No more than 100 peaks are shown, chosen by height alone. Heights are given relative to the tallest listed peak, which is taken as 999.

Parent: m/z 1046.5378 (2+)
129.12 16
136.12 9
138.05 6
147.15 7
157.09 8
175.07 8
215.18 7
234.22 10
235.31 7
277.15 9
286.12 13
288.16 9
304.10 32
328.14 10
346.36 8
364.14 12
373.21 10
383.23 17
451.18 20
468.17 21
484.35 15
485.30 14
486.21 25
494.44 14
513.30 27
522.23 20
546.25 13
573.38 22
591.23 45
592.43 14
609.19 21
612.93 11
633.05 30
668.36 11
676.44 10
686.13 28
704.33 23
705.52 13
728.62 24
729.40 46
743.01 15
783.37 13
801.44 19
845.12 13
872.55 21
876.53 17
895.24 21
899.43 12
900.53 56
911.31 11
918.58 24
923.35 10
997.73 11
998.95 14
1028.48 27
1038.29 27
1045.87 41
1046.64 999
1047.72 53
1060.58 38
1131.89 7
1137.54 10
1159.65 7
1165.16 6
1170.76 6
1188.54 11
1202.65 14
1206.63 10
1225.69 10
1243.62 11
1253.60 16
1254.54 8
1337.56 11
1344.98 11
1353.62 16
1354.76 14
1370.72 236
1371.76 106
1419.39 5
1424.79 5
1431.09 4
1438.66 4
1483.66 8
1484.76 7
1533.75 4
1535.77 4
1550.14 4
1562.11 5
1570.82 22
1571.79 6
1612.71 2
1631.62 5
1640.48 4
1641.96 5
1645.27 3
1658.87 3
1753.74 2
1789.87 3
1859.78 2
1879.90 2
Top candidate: SSEFASIPANSSRPLSNISK, 99%
PTMs: none; Formula: C89H146N26O32; Precursor error: +0.7 ppm; Matched intensity: 28%; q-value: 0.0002; Source protein: G2 and S phase-expressed protein 1 (GTSE1, Q9NYZ3); Order taken from the database: P8-A9, N10-S16, N17-I18, S19-K20
Assigned peaks:
234.22 y2
1202.65 y11
1370.72 y13
686.13 y13++
1483.66 y14
1570.82 y15
1641.96 y16
895.24 y17++
175.07 b2
304.10 b3
451.18 b4
522.23 b5
609.19 b6
1631.62 b16
129.12 y1-H2O
1353.62 y13-NH3
157.09 b2-H2O
286.12 b3-H2O
591.23 b6-H2O
704.33 b7-H2O
801.44 b8-H2O
872.55 b9-H2O
592.43 b6-H2O 13C
705.52 b7-H2O 13C
1354.76 y13-NH3 13C
1371.76 y13 13C
1484.76 y14 13C
1571.79 y15 13C

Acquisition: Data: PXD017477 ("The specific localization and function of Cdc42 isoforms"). The sample was obtained from Homo sapiens. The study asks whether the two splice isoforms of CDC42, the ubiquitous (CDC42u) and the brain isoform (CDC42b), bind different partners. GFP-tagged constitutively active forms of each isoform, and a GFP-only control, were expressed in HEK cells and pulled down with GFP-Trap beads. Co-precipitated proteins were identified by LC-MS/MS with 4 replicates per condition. Proteins were digested with trypsin. Fragmentation: HCD; instrument: Orbitrap Fusion. Low-resolution MS/MS; allow 0.5 m/z on fragment masses.